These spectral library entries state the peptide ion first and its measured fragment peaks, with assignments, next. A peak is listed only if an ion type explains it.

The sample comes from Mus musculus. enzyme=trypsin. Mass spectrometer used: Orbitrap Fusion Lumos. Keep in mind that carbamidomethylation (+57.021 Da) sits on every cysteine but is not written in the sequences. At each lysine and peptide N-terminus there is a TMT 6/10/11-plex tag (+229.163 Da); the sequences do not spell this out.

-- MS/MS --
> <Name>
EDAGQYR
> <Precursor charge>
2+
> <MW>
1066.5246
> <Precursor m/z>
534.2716
(136.076 24%) "imm(Y)"; (158.093 38%) "y1-NH3"; (175.119 100%) "y1"; (230.171 62%) "intact tag"; (338.183 7%) "y2"; (474.239 7%) "b2"
(574.303 9%) "a4"; (602.300 16%) "b4"; (702.364 9%) "a5"; (730.359 16%) "b5"
Est. probability: 0.90